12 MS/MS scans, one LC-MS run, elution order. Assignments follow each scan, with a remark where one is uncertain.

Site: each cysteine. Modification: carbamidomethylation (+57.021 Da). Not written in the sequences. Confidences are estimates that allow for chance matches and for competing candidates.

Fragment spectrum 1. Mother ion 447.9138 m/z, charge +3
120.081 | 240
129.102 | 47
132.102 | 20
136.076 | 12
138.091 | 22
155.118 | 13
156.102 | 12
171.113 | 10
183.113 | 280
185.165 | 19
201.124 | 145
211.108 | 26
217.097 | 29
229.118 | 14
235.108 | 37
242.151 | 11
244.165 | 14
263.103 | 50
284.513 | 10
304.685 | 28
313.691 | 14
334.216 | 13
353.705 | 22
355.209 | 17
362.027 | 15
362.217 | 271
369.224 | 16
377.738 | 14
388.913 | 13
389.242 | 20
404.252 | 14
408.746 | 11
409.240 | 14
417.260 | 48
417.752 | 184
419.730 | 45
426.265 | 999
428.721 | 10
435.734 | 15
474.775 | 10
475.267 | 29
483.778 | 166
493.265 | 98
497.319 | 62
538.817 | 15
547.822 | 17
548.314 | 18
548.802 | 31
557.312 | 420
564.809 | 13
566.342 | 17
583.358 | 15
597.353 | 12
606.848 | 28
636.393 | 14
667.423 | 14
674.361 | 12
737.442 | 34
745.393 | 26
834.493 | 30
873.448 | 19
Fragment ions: y2 at 244.165, y4 at 497.319, y6^2+ at 377.738, y7^2+ at 426.265, y8^2+ at 483.778, y9^2+ at 557.312, y10^2+ at 606.848, b2 at 229.118, y1-H2O at 129.102, y5-NH3 at 636.393, y6-NH3 at 737.442, y6-NH3^2+ at 369.224, y7-NH3 at 834.493, y7-H2O^2+ at 417.260, y7-NH3^2+ at 417.752, y8-H2O^2+ at 474.775, y8-NH3^2+ at 475.267, y9-NH3^2+ at 548.802, b2-H2O at 211.108, a2 at 201.124, int FD-CO at 235.108, int FD at 263.103, int PTR at 355.209, F immonium at 120.081
Interpretation: EVFDPTRPRPK, 99%
Molecular formula: C60H96N18O17
Precursor mass error: -0.4 ppm
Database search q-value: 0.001
Species: Homo sapiens
Order taken from the database: T6-R7, P8-R9, P10-K11

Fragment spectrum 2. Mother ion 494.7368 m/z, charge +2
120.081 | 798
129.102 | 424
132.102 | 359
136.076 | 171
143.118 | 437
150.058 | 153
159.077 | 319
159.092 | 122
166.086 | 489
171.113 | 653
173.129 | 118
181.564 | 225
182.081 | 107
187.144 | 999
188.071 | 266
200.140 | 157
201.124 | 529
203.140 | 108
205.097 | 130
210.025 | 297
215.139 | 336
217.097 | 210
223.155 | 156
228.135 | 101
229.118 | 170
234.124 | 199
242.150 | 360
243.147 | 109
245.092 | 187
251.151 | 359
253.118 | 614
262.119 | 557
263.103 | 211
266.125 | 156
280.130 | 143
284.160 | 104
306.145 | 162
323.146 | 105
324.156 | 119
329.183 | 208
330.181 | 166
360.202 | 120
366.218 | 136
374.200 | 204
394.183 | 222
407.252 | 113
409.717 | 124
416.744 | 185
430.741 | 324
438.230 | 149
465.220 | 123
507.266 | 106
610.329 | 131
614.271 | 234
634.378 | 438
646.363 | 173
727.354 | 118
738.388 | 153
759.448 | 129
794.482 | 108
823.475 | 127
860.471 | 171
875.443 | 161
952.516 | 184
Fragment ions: y1 at 150.058, y6 at 614.271, y7 at 727.354, b2 at 262.119, b2-NH3 at 245.092, a2 at 234.124, F immonium at 120.081
Interpretation: FNIAGHQAM, 60%

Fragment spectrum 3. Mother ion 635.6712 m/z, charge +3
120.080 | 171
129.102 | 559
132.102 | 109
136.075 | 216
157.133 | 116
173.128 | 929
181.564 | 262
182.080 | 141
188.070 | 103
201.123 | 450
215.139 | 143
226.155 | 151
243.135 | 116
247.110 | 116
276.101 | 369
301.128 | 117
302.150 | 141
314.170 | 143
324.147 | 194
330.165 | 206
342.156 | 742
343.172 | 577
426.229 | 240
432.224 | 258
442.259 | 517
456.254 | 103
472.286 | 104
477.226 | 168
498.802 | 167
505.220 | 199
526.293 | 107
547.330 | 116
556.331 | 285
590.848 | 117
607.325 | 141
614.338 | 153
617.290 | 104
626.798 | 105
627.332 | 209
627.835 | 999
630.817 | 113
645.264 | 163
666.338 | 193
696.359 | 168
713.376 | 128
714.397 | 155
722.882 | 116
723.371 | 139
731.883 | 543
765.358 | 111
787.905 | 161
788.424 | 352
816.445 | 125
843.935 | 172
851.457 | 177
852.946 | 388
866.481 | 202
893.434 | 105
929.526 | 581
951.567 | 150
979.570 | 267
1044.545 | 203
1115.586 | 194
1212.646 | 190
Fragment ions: y1 at 132.102, y7 at 893.434, y11^2+ at 696.359, y12^2+ at 731.883, y13^2+ at 788.424, y14^2+ at 852.946, b2 at 201.123, b3 at 330.165, y10-H2O^2+ at 630.817, y12-H2O^2+ at 722.882, y12-NH3^2+ at 723.371, y14-H2O^2+ at 843.935, a2 at 173.128, int EIA at 314.170
Interpretation: SLEIAIEQKKEECSKL, 90%
Molecular formula: C81H141N21O29S
Precursor mass error: -0.4 ppm
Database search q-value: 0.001
Species: Homo sapiens
Order taken from the database: S1-L2, I6-K9, K10-K15

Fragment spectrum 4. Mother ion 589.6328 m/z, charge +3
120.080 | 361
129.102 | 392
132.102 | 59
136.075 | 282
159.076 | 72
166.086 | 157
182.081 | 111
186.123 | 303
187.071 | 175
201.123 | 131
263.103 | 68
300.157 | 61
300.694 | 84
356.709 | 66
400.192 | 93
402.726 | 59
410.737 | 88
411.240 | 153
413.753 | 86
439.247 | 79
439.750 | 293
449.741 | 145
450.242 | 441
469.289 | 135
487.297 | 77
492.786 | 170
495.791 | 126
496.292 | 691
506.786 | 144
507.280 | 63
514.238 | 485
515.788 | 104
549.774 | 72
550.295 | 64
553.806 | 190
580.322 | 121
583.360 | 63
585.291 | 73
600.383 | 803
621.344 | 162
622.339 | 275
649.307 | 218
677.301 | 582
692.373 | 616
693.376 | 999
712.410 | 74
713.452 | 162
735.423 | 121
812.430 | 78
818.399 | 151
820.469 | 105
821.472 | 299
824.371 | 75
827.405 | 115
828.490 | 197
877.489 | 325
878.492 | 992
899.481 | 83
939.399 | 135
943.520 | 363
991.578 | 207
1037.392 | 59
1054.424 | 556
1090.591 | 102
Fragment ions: y1 at 132.102, y5 at 600.383, y5^2+ at 300.694, y7 at 828.490, y8 at 943.520, y9 at 1090.591, b3 at 400.192, b4 at 514.238, b5 at 677.301, b6 at 824.371, b7 at 939.399, b8 at 1054.424, b13^2+ at 818.399, y5-NH3 at 583.360, b8-NH3 at 1037.392, a5 at 649.307, int PRSK at 469.289, F immonium at 120.080, Y immonium at 136.075
Interpretation: RNENYFDDIPRSKL, 99%
Molecular formula: C77H119N23O25
Precursor mass error: +1.0 ppm
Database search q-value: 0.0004
Species: Homo sapiens
Order taken from the database: R1-E3, P10-K13

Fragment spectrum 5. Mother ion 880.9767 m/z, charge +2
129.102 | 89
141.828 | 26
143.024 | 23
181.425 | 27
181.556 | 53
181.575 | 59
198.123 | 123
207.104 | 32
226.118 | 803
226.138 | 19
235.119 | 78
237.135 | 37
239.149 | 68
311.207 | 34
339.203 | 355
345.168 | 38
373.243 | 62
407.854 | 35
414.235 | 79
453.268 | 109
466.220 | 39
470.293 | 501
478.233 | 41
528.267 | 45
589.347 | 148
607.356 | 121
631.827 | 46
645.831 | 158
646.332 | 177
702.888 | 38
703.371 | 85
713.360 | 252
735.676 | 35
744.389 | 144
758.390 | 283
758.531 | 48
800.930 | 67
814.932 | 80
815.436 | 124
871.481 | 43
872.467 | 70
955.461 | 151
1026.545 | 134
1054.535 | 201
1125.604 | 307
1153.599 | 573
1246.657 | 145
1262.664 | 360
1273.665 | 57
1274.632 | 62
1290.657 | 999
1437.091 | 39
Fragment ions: y3 at 373.243, y4 at 470.293, y5 at 607.356, b6 at 713.360, b8 at 955.461, b8^2+ at 478.233, b9 at 1054.535, b10 at 1153.599, b11 at 1290.657, b11^2+ at 645.831, b13^2+ at 758.390, b14^2+ at 814.932, y4-NH3 at 453.268, y11-NH3 at 1273.665, y13-NH3^2+ at 744.389, b2-NH3 at 239.149, a10 at 1125.604, a11 at 1262.664, prec-H2O^2+ at 871.481, int PQ-CO at 198.123, int PQ at 226.118, int HP at 235.119, int VH at 237.135, int PQL at 339.203, b11^2+ 13C at 646.332, b14^2+ 13C at 815.436
Interpretation: VRVDQDQNVVHPQLL at M+1, 99%
Molecular formula: C76H126N24O24
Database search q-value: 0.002
Species: Homo sapiens
Order taken from the database: V1-D6, Q7-N8

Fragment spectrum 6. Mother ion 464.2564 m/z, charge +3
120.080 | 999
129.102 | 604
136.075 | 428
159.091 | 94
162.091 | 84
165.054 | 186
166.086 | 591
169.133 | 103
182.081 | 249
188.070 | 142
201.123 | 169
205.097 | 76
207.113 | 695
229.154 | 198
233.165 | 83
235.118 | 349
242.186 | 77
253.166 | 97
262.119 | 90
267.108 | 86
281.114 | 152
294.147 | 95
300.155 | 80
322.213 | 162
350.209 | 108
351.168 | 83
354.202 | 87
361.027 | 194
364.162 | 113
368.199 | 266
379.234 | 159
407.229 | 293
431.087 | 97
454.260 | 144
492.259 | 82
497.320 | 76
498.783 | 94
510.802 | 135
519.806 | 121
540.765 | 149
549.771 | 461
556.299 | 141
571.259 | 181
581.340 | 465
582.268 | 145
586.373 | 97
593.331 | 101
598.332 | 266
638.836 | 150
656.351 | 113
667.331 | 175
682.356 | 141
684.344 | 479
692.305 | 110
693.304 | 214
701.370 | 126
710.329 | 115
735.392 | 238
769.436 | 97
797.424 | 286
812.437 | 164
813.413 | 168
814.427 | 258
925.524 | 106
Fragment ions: y1 at 166.086, y2 at 281.114, y5 at 593.331, y11^2+ at 638.836, b6 at 684.344, b7 at 797.424, b8 at 925.524, b9^2+ at 519.806, b8-H2O^2+ at 454.260, b9-H2O^2+ at 510.802, a6 at 656.351, a7 at 769.436, int GEL at 300.155, F immonium at 120.080
Interpretation: INRNGELKLADF at M+1, 99%
Molecular formula: C61H100N18O19
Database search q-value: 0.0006
Species: Homo sapiens
Order taken from the database: N2-E6

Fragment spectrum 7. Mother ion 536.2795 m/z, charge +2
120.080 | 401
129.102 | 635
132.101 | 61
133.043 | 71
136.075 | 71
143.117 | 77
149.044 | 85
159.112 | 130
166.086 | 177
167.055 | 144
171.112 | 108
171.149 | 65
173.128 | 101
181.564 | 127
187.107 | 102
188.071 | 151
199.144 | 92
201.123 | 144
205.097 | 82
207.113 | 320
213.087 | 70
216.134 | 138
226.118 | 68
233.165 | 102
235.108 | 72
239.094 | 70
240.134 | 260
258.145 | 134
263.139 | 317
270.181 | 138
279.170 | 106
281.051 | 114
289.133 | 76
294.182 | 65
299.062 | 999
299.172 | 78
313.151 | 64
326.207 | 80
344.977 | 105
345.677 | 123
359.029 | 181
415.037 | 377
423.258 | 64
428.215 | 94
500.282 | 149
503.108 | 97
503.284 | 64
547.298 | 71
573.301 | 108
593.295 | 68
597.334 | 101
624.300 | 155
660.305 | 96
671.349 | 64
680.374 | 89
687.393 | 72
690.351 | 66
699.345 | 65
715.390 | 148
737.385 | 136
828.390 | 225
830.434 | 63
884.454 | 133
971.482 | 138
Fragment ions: y1 at 166.086, y2 at 294.182, y5 at 624.300, y6 at 737.385, y7 at 884.454, y8 at 971.482, b2 at 187.107, b6 at 690.351, a2 at 159.112, F immonium at 120.080
Interpretation: VSFIENSKF at M+1, 99%
Molecular formula: C50H75N11O15
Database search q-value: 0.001
Species: Homo sapiens
Order taken from the database: E5-N6

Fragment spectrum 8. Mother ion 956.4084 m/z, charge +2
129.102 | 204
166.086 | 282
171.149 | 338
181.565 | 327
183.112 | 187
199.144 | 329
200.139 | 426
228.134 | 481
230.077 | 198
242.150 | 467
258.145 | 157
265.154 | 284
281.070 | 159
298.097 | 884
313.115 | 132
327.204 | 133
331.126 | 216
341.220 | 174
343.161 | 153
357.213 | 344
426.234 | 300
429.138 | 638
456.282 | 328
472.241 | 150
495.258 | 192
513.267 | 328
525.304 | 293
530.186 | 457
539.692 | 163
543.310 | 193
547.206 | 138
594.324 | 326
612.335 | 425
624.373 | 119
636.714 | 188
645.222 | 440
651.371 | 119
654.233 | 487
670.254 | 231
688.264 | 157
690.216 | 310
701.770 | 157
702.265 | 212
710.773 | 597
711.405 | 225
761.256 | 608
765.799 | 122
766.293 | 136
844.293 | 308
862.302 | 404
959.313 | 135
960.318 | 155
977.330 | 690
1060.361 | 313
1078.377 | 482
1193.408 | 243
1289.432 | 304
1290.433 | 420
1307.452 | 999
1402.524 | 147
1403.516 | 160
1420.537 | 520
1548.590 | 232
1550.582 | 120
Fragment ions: y1 at 166.086, y2 at 265.154, b2 at 298.097, b3 at 429.138, b4 at 530.186, b5 at 690.216, b6 at 761.256, b7 at 862.302, b8 at 977.330, b9 at 1078.377, b9^2+ at 539.692, b10 at 1193.408, b11 at 1307.452, b11^2+ at 654.233, b12 at 1420.537, b12^2+ at 710.773, b13 at 1548.590, b7-H2O at 844.293, b8-H2O at 959.313, b9-H2O at 1060.361, b11-H2O at 1289.432, b11-NH3 at 1290.433, b11-H2O^2+ at 645.222, b12-H2O at 1402.524, b12-NH3 at 1403.516, b12-H2O^2+ at 701.770, b12-NH3^2+ at 702.265, b13-H2O^2+ at 765.799, b13-NH3^2+ at 766.293, int VV-CO at 171.149, int VV at 199.144, int NI-CO at 200.139, int NI at 228.134, int N(+0.98)N at 230.077, int IQ at 242.150, int TN(+0.98)N-H2O at 313.115, int QVV at 327.204, int TN(+0.98)N at 331.126, int IQV at 341.220, int N(+0.98)NI at 343.161, b8-H2O 13C at 960.318
Interpretation: CHMTCATDTN(+0.98)NIQVVF, 70%; CHMTCATDTNN(+0.98)IQVVF, 30%
Species: Homo sapiens

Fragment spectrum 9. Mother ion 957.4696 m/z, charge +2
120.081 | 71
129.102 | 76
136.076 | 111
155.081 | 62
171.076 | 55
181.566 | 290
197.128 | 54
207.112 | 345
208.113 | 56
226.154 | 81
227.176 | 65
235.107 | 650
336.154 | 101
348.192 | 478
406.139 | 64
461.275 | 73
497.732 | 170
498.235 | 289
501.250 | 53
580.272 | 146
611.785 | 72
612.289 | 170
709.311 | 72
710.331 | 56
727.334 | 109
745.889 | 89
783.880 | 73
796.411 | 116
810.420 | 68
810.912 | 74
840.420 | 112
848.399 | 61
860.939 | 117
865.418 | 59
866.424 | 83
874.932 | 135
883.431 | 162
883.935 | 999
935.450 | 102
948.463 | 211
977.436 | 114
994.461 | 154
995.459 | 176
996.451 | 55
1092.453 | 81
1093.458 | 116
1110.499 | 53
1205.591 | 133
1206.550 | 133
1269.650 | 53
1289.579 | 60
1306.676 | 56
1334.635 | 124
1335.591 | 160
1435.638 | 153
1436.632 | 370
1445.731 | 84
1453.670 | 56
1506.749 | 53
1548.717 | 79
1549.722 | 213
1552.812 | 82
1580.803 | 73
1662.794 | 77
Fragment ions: y4 at 580.272, y5 at 709.311, y6 at 865.418, y7 at 994.461, y7^2+ at 497.732, y9^2+ at 611.785, b2 at 235.107, b3 at 348.192, b4 at 461.275, y7-NH3 at 977.436, y8-NH3 at 1092.453, y11-NH3 at 1435.638, y12-NH3 at 1548.717, a2 at 207.112, F immonium at 120.081, Y immonium at 136.076, a2 13C at 208.113, y7^2+ 13C at 498.235, y9^2+ 13C at 612.289, y6 13C at 866.424, y7 13C at 995.459, y8-NH3 13C at 1093.458, y11-NH3 13C at 1436.632, y12-NH3 13C at 1549.722
Interpretation: AYIITELDEREREEF at M+1, 99%
Molecular formula: C84H129N21O30
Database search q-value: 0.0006
Species: Homo sapiens
Order taken from the database: A1-Y2, T5-E6, L7-D8, R12-F15

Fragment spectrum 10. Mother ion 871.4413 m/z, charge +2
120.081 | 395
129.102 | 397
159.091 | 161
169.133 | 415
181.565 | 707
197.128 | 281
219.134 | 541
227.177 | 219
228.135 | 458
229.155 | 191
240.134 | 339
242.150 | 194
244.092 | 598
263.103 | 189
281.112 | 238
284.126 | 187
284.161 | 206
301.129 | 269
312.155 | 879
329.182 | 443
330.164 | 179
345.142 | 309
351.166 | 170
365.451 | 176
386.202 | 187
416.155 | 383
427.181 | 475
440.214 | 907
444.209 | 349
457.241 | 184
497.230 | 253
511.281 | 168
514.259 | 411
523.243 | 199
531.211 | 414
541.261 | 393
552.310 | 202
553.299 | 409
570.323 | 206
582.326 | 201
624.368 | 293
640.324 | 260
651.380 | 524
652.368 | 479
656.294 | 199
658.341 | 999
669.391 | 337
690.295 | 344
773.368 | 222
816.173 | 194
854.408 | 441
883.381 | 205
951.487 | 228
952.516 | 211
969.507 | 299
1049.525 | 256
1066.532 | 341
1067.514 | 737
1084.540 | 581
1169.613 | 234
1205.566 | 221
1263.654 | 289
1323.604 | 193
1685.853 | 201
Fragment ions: y2 at 219.134, y6 at 658.341, y7 at 773.368, b3 at 386.202, b4 at 457.241, b5 at 570.323, b6 at 669.391, b8 at 969.507, b9 at 1084.540, y3-H2O at 329.182, y3-NH3 at 330.164, y4-H2O at 444.209, y6-H2O at 640.324, b2-NH3 at 240.134, b4-NH3 at 440.214, b5-H2O at 552.310, b5-NH3 at 553.299, b6-H2O at 651.380, b6-NH3 at 652.368, b9-H2O at 1066.532, b9-NH3 at 1067.514, b11-NH3 at 1263.654, int PV-CO at 169.133, int PV at 197.128, int DQ at 244.092, int NW at 301.129, int DPV at 312.155, int DQT at 345.142, int NWD at 416.155, int DPVD at 427.181, int PVDQT at 541.261, W immonium at 159.091
Interpretation: QKEALVNWDPVDQTV, 99%
Molecular formula: C77H120N20O26
Precursor mass error: -0.1 ppm
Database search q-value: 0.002
Species: Homo sapiens
Order taken from the database: Q1-E3, N7-W8, P10-Q13, T14-V15

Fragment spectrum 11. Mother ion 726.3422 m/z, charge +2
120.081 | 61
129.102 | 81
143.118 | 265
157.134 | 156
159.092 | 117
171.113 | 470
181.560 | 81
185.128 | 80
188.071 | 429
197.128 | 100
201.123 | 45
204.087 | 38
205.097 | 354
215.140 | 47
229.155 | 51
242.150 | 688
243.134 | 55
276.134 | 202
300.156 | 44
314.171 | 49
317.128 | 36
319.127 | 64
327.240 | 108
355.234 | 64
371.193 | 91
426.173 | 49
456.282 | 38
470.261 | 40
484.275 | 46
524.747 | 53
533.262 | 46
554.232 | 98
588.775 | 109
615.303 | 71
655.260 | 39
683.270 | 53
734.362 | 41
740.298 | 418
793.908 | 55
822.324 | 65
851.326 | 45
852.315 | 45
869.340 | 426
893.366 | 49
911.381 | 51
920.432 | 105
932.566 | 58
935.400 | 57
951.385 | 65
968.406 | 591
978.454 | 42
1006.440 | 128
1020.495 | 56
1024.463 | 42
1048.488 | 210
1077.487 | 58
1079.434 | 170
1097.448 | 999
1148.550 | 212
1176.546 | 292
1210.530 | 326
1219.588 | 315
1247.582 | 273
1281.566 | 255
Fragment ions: y1 at 205.097, y2 at 276.134, y7 at 869.340, y8 at 968.406, y9 at 1097.448, y10 at 1210.530, y11 at 1281.566, b2 at 171.113, b3 at 242.150, b4 at 355.234, b5 at 484.275, b7 at 734.362, b9 at 920.432, b10 at 1048.488, b11 at 1176.546, b12 at 1247.582, y7-H2O at 851.326, y7-NH3 at 852.315, y8-NH3 at 951.385, y9-H2O at 1079.434, a2 at 143.118, a4 at 327.240, a5 at 456.282, a10 at 1020.495, a11 at 1148.550, a12 at 1219.588, int LA-CO at 157.134, int LA at 185.128, int IE-CO at 215.140, int IE at 243.134, int AIE at 314.171, W immonium at 159.092
Interpretation: GLAIEVEGEQQAW + a sodium ion in place of a proton (+21.982 Da) (site open), 90%
Species: Homo sapiens

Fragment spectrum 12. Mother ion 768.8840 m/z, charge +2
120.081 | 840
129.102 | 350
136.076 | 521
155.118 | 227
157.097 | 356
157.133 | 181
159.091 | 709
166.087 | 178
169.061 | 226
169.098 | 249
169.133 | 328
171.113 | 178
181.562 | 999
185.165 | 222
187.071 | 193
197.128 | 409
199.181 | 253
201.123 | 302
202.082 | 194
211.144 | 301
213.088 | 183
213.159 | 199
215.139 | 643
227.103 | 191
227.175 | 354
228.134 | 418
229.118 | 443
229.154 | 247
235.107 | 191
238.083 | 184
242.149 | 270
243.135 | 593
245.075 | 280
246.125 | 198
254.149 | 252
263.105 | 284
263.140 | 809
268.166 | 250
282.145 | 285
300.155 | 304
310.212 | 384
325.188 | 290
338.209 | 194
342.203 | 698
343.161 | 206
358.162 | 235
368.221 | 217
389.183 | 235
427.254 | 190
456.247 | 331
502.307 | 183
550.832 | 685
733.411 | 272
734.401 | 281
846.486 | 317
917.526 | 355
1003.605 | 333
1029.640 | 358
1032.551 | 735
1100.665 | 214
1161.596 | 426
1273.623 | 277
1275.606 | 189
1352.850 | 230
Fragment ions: y2 at 263.140, y7 at 733.411, y8 at 846.486, y9 at 917.526, y10 at 1032.551, y11 at 1161.596, b12 at 1273.623, W immonium at 159.091
Interpretation: TSWEDALSRVAGML at M+1, 90%
Molecular formula: C66H106N18O22S
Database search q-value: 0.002
Species: Homo sapiens
Order taken from the database: T1-W3, S8-G12, M13-L14

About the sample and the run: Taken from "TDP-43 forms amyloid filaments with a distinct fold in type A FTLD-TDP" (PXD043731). The analysed material came from Homo sapiens. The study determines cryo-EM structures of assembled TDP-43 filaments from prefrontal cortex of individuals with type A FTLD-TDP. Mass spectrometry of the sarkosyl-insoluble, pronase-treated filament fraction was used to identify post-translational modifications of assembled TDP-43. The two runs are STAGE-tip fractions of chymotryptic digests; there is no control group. Protease for the digest: chymotrypsin. Run on Orbitrap Eclipse, fragmented with HCD.